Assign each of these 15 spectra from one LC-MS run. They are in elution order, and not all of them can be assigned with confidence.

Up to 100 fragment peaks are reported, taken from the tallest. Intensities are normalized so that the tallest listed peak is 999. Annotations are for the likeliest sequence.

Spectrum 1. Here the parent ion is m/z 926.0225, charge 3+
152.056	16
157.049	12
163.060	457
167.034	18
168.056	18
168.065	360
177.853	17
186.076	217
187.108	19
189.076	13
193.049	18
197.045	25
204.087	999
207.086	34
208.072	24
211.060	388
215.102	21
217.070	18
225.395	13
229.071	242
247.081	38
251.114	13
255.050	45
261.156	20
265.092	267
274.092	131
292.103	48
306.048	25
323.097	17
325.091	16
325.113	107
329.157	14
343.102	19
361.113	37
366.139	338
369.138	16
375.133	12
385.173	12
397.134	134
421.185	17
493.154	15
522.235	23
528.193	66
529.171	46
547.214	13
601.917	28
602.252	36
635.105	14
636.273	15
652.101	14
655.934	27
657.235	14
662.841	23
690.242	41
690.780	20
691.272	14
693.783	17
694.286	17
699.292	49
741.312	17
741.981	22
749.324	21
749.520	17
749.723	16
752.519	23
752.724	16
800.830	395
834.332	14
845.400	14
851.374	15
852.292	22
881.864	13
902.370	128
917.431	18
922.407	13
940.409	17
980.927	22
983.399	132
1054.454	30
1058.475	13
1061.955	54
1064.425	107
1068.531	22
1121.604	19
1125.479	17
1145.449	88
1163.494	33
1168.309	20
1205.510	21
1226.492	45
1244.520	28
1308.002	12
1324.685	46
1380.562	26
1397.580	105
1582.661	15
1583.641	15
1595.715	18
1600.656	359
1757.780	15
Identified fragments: HexNAc (204.09), Y1(2+) (800.83), HexNAc-2H2O (168.07), Y1 (1600.66), HexHexNAc (366.14), HexNAc-H2O (186.08), Y3(2+) (983.40), Y2(2+) (902.37), Y4(2+) (1064.43), Y0 (1397.58), Y5(2+) (1145.45), Hex2HexNAc (528.19), Y0(2+) (699.29), Y2(3+) iso1 (602.25), Y2(3+) (601.92), Y3(3+) (655.93), y4 (522.24), b2 (215.10), y2 (261.16), a2 (187.11), y3 (421.19), y7 (851.37), y5 (636.27), y7-17 (834.33), b5 (547.21), y8 (922.41), b3 (375.13)
Proposed sequence: VDC[Carbamidomethyl]TANTNTC[Carbamidomethyl]NK with an N-glycan of about 1378 Da, composition not settled (confidence 0.90)

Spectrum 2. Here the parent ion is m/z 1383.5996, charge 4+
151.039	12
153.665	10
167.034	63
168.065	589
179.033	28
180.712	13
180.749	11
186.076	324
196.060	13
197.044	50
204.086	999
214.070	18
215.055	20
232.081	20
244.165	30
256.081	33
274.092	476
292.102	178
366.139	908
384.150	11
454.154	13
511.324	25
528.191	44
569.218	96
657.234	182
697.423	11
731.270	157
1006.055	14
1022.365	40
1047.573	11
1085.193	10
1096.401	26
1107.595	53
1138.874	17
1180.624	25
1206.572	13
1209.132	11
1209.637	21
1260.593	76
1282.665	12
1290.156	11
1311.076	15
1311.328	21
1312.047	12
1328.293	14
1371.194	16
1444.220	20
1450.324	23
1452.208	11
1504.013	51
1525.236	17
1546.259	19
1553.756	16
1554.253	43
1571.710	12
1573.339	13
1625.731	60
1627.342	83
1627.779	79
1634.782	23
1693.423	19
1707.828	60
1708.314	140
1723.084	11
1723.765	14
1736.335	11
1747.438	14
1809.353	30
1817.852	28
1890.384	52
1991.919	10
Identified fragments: no assignments
Proposed sequence: no confident match

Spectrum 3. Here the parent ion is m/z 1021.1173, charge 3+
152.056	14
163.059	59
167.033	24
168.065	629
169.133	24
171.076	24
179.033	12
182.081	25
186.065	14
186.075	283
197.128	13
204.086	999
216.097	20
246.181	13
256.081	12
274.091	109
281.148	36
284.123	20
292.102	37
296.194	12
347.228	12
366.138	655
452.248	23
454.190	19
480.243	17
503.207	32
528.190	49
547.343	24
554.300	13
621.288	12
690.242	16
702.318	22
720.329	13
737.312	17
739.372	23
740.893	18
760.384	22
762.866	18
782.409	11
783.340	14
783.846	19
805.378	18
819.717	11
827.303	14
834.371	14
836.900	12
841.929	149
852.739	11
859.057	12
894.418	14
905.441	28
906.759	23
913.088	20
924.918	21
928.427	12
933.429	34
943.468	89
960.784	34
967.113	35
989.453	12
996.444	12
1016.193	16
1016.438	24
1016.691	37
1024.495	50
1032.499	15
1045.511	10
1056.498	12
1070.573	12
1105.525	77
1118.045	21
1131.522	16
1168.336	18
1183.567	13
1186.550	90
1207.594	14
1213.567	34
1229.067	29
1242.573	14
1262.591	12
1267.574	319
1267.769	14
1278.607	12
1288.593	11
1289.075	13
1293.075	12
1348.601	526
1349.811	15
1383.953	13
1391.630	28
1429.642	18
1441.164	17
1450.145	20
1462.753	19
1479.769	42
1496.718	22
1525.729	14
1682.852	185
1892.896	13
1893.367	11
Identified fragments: HexNAc (204.09), HexHexNAc (366.14), HexNAc-2H2O (168.07), HexNAc-H2O (186.08), Y1 (1682.85), Y1(2+) (841.93), Y5(2+) (1186.55), Y2(2+) (943.47), Y4(2+) (1105.53), Y3(2+) (1024.50), Hex2HexNAc (528.19), Y0 (1479.77), y5 (547.34), b6-18 (702.32), b2 (216.10), b7 (834.37), y2 (246.18), b6 (720.33), y3 (347.23)
Proposed sequence: SQNDKFNVSLTVK plus an N-glycan near 1582 Da; its composition is open (confidence 0.90)

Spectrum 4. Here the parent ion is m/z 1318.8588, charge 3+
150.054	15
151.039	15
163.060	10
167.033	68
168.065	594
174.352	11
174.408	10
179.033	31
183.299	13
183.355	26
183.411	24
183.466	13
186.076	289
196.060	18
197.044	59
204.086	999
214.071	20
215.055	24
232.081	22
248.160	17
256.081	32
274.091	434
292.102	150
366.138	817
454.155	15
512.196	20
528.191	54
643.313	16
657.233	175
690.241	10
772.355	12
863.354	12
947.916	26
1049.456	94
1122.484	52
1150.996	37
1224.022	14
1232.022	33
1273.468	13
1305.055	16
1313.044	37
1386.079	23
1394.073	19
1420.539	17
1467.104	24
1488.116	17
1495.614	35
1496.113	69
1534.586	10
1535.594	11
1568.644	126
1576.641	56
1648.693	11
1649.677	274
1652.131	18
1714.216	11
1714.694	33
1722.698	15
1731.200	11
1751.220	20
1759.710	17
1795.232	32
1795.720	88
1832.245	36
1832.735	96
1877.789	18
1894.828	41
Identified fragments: HexNAc (204.09), HexHexNAc (366.14), HexNAc-2H2O (168.07), NeuAc-H2O (274.09), HexNAc-H2O (186.08), HexHexNAcNeuAc (657.23), NeuAc (292.10), Y1(2+) (1049.46), Hex2HexNAc (528.19), Y1+Fuc(2+) (1122.48), Y0 (1894.83), Y4(2+) (1313.04), Y2(2+) (1151.00), Y3(2+) (1232.02), Y0(2+) (947.92), HexHexNAcFuc (512.20), Y5(2+) (1394.07), y2 (248.16), b11 (1420.54), Y2+Fuc(2+) (1224.02), b10 (1273.47), b7 (863.35), b12 iso1 (1535.59), b12 (1534.59)
Proposed sequence: KDTC[Carbamidomethyl]TQEC[Carbamidomethyl]SYFN[Glycan:HexNAc4Hex5Fuc1NeuAc1]ITK (confidence 0.90)

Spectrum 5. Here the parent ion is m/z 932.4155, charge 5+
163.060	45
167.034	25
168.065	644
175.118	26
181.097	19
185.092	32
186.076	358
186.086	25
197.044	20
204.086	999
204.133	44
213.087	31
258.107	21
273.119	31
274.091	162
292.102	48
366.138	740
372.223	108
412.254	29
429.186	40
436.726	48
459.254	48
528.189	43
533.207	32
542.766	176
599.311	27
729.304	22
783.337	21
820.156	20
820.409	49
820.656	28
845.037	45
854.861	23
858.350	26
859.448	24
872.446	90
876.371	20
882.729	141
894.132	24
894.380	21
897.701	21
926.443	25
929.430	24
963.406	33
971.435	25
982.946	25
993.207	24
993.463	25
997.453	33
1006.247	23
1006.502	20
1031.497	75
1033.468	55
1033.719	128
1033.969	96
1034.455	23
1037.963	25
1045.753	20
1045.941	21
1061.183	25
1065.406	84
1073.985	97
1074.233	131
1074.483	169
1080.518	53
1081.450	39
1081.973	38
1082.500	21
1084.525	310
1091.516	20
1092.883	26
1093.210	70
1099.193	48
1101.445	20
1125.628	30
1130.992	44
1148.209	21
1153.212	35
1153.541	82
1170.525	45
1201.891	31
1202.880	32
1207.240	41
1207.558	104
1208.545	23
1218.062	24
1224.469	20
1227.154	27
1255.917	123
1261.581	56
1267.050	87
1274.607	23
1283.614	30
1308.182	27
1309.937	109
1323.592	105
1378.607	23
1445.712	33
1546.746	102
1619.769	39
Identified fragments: HexNAc (204.09), HexHexNAc (366.14), HexNAc-2H2O (168.07), HexNAc-H2O (186.08), Y1(2+) (1546.75), Y3(3+) iso1 (1153.54), Y1(3+) (1031.50), Y2(3+) (1099.19), y9 (1170.53), Hex2HexNAc (528.19), b3 (429.19), Y1+Fuc(2+) (1619.77), Y3(3+) (1153.21), y10 (1283.61), y1 (175.12), y6 (858.35), y7 (971.44), y5 (729.30)
Proposed sequence: YQHLATLAHNQSEIIAQLEEHC[Carbamidomethyl]QR carrying about 1769 Da of N-glycan of unsettled composition (confidence 0.90)

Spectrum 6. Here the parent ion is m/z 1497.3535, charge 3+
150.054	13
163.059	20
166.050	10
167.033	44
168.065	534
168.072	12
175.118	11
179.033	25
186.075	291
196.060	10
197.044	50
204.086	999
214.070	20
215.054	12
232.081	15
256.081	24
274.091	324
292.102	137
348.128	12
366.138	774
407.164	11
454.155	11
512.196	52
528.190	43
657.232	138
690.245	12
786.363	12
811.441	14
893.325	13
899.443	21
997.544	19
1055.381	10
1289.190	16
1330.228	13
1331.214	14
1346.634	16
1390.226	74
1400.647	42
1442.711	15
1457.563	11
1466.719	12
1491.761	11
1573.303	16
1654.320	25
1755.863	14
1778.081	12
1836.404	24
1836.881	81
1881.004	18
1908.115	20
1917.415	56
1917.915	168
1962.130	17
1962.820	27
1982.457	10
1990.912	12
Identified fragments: HexNAc (204.09), HexHexNAc (366.14), HexNAc-2H2O (168.07), NeuAc-H2O (274.09), HexNAc-H2O (186.08), HexHexNAcNeuAc (657.23), NeuAc (292.10), Y1(2+) (1390.23), Hex2HexNAc (528.19), b9 (899.44), y10 (997.54), y8 (811.44), b8 (786.36), Y2(2+) (1491.76)
Proposed sequence: GVVTDEQGIPIANATISVSGINHGVK carrying about 1914 Da of N-glycan of unsettled composition (confidence 0.90)

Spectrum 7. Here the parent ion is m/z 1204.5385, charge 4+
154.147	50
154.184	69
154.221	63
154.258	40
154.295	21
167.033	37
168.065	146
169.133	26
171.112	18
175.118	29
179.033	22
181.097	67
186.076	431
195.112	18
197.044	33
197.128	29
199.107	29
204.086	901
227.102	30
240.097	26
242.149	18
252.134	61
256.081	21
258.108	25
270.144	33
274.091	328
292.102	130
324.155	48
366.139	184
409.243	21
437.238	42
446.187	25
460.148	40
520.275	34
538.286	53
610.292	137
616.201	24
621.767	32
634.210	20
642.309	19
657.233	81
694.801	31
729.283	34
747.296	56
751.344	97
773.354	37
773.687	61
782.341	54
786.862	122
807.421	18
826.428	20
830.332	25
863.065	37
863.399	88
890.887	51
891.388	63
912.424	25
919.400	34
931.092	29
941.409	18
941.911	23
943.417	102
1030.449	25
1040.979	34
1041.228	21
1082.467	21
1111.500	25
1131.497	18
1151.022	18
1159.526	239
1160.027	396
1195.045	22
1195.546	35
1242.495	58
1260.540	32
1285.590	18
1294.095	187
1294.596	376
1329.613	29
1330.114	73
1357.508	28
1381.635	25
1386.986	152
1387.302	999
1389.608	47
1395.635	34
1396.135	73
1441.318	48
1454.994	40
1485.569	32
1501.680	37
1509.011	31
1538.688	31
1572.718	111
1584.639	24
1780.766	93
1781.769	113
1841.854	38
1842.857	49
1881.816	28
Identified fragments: no assignments
Proposed sequence: no confident match

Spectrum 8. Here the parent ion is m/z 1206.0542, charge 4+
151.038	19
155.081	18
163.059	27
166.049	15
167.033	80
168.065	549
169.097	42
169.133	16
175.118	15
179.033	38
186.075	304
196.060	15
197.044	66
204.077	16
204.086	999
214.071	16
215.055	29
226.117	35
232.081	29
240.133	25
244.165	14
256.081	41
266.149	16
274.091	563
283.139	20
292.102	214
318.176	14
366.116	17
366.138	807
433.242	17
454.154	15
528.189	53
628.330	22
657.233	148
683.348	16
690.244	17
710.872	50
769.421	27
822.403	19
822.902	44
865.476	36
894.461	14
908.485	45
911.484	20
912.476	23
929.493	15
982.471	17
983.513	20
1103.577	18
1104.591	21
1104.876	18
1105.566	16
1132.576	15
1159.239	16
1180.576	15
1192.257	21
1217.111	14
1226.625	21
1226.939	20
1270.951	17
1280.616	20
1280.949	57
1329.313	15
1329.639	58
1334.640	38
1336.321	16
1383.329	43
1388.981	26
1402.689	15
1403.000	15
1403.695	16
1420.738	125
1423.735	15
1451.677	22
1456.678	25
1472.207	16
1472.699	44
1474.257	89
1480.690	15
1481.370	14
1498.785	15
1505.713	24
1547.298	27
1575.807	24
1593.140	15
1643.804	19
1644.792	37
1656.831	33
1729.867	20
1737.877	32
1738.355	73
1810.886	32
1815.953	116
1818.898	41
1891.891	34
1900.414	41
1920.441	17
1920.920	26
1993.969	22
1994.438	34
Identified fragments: HexNAc (204.09), HexHexNAc (366.14), HexNAc-2H2O (168.07), HexNAc-H2O (186.08), y13 (1420.74), y17 (1815.95), Y1(2+) (1474.26), Hex2HexNAc (528.19), y13(2+) (710.87), y17(2+) (908.49), Y5(2+) (1818.90), internal PQ (226.12), Y3(2+) (1656.83), Y4(2+) (1737.88), Y1+Fuc(2+) (1547.30), Y2(2+) (1575.81), b9-17 (912.48), b6 (628.33), y11 (1226.63), internal PQG (283.14), b9-18 (911.48), Y3(3+) (1104.88), y6 (683.35), y13-17 (1403.70), y7(3+) (266.15), b9 (929.49), y3 (318.18)
Proposed sequence: IADTNITSIPQGLPPSLTELHLDGNK, glycosylated (about 2077 Da of glycan, composition uncertain) (confidence 0.90)

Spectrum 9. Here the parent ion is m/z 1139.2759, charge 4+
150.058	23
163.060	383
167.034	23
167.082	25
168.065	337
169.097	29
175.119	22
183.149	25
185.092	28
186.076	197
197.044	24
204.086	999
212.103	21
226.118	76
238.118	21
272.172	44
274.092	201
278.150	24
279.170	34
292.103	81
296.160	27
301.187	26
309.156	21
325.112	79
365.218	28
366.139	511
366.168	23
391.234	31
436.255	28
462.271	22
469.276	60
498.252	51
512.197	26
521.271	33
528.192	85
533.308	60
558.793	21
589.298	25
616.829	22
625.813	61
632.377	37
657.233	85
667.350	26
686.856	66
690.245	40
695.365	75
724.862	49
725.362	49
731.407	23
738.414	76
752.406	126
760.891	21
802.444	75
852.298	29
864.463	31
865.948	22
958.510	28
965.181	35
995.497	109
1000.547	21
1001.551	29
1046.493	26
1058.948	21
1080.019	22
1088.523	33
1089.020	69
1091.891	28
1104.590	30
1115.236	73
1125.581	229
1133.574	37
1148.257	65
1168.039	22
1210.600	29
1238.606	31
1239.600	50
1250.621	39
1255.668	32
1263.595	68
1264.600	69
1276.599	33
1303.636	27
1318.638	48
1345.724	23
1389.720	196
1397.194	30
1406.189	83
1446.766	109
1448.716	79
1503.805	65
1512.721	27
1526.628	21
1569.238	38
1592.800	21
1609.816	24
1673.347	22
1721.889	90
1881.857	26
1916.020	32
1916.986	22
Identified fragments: no assignments
Proposed sequence: not identified

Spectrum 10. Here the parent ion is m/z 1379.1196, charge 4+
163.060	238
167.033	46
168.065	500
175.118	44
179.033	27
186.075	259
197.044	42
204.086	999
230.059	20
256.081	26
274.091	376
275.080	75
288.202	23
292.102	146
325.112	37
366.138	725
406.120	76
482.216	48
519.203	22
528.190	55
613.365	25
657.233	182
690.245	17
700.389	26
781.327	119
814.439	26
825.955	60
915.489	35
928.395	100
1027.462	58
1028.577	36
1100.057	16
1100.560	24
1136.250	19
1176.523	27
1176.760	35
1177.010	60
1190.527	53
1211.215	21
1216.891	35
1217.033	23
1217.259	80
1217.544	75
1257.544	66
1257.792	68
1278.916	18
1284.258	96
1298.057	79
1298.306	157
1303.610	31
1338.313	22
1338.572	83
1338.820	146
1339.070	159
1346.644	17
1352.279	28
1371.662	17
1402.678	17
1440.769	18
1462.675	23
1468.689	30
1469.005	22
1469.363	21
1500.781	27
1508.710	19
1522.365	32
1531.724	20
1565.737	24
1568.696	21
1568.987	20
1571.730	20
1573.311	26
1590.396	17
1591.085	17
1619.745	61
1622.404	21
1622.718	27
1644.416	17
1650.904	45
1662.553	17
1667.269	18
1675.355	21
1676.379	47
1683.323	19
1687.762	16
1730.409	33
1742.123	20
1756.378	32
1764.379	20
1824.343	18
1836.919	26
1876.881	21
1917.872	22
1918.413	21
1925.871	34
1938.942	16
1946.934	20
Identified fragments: no assignments
Proposed sequence: unknown

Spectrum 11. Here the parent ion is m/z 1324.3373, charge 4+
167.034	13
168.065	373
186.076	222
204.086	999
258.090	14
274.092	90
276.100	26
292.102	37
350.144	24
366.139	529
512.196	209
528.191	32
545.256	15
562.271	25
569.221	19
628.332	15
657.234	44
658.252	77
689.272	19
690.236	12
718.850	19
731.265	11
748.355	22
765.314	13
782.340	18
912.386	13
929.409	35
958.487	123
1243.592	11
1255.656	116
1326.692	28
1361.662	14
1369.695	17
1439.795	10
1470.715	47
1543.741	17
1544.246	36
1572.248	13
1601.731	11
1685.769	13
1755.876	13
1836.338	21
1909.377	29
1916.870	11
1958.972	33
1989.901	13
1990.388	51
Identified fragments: HexNAc (204.09), HexHexNAc (366.14), HexNAc-2H2O (168.07), HexNAc-H2O (186.08), y8 (958.49), y11 (1255.66), Y1(2+) (1470.72), b8 (929.41), Hex2HexNAc (528.19), y12 (1326.69), y5 (562.27), y6 (748.36), b7 (782.34), y11(2+) (628.33), b8-17 (912.39), b7-17 (765.31), Y2(2+) (1572.25)
Proposed sequence: NPNNDQVFPNGTLAPSIPIWGGSWR carrying about 2556 Da of N-glycan of unsettled composition, taking the precursor as the M+1 isotope peak (confidence 0.90)

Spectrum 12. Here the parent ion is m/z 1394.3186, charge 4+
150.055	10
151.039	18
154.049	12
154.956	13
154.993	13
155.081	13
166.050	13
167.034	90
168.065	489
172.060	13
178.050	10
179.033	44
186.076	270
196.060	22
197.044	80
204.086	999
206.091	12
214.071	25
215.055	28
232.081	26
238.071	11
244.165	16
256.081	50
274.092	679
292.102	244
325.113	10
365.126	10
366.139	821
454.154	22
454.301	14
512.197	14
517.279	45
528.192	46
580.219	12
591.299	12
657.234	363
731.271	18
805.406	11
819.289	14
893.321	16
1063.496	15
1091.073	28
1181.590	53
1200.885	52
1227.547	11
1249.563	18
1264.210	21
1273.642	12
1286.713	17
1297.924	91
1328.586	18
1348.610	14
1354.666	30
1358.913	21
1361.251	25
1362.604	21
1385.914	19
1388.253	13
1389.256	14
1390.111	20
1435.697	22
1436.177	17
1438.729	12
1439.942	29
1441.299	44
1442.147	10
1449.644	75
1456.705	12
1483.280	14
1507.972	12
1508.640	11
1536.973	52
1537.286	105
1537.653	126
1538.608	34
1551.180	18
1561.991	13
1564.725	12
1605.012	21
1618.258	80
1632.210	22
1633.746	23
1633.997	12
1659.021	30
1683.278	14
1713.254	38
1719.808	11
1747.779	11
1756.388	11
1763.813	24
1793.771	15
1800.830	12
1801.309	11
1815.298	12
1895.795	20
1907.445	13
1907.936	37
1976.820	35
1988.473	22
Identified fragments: HexNAc (204.09), HexHexNAc (366.14), NeuAc-H2O (274.09), HexNAc-2H2O (168.07), HexHexNAcNeuAc (657.23), HexNAc-H2O (186.08), NeuAc (292.10), Y1(2+) (1449.64), Hex2HexNAc (528.19), y4 (517.28), Y4(2+) (1713.25), Y3(2+) (1632.21), Y2(2+) (1551.18), y9 (1249.56), y8 (1063.50), HexHexNAcFuc (512.20), internal PG (155.08), y12 (1564.73), y6 (805.41)
Proposed sequence: ELPGVC[Carbamidomethyl]N[Glycan:HexNAc5Hex7Fuc1NeuAc2]ETMMALWEEC[Carbamidomethyl]KPC[Carbamidomethyl]LK isolated at M+1 (confidence 0.90)

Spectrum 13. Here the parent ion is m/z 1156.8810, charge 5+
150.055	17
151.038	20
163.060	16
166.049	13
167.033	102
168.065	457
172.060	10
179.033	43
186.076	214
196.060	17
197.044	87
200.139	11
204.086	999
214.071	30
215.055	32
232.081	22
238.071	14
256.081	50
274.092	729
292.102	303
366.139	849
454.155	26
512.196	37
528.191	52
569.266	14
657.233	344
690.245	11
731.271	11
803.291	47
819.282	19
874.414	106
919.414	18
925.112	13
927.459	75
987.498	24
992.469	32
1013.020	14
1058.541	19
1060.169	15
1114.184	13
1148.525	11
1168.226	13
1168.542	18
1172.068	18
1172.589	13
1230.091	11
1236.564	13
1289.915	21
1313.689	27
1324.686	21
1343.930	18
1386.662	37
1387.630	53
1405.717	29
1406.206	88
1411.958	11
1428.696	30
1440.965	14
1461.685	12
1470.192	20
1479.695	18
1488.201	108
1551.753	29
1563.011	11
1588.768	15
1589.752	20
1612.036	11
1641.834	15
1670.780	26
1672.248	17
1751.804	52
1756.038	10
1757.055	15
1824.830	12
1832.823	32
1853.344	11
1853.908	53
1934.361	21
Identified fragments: HexNAc (204.09), HexHexNAc (366.14), NeuAc-H2O (274.09), HexNAc-2H2O (168.07), HexHexNAcNeuAc (657.23), NeuAc (292.10), HexNAc-H2O (186.08), Y1(2+) (1488.20), y8 (874.41), y18(2+) (927.46), y18 (1853.91), Hex2HexNAc (528.19), Y4(2+) (1751.80), Y0(2+) (1386.66), HexHexNAcFuc (512.20), Y5(2+) (1832.82), Y1(3+) (992.47), y13 (1313.69), Y3(2+) (1670.78), y9 (987.50), Y2(2+) (1589.75), y10 (1058.54), y23(2+) (1172.07), b9 (919.41), Y2(3+) (1060.17), y16 (1641.83), y5 (569.27), Y3(3+) (1114.18), a2 (200.14)
Proposed sequence: N[Glycan:HexNAc5Hex6Fuc1NeuAc3]ISDGFDGIPDNVDAALALPAHSYSGR isolated at M+1 (confidence 0.90)

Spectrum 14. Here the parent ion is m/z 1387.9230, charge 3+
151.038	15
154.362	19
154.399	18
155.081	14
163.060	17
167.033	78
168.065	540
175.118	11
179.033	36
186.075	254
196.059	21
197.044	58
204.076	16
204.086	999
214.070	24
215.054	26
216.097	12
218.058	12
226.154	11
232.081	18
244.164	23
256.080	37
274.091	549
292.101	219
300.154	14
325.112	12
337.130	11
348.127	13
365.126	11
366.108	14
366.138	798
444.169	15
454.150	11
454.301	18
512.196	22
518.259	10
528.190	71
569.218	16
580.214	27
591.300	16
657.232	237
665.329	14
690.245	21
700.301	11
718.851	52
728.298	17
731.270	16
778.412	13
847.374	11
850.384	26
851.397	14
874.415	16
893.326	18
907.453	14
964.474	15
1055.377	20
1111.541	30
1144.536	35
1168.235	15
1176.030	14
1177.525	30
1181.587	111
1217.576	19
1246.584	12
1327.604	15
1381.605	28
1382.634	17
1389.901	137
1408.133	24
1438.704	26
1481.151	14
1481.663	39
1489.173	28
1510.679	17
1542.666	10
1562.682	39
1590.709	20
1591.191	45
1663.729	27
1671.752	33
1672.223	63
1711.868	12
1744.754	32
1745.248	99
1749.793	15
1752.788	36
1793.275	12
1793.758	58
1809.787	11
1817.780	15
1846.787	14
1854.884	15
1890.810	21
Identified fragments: HexNAc (204.09), HexHexNAc (366.14), HexNAc-2H2O (168.07), HexNAc-H2O (186.08), Hex2HexNAc (528.19), Y1(2+) (1144.54), b10 (1111.54), Y4(2+) (1408.13), HexHexNAcFuc (512.20), Y1+Fuc(2+) (1217.58), b9 (964.47), b3 (300.15), b6 (665.33), b8 (907.45), b7 (778.41), y1 (175.12)
Proposed sequence: LDAFFALEGFPTEPNSSSR plus an N-glycan near 2077 Da; its composition is open (confidence 0.90)

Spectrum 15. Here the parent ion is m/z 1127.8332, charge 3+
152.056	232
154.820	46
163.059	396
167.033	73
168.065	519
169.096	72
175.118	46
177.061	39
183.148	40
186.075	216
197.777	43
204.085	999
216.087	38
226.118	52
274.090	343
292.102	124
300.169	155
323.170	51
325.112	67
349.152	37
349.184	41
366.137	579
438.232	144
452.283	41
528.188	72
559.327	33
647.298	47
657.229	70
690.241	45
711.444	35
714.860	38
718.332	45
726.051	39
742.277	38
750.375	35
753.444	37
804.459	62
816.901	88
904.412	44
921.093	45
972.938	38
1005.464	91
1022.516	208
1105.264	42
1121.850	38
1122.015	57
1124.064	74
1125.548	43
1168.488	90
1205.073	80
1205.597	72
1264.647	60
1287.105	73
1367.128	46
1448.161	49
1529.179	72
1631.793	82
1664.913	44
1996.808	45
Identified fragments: HexNAc (204.09), HexHexNAc (366.14), HexNAc-2H2O (168.07), HexNAc-H2O (186.08), Y1(2+) (1022.52), b2 (300.17), y8 (1005.46), Y3(2+) (1205.07), Y2(2+) (1124.06), Hex2HexNAc (528.19), y5 (647.30), Y5(2+) (1367.13), y1 (175.12), y6 (718.33), y7 (904.41), y12(2+) (714.86)
Proposed sequence: LWLPVNLTWADLEDR carrying about 1541 Da of N-glycan of unsettled composition (confidence 0.90)

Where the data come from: Digest: trypsin. Fragmented using HCD.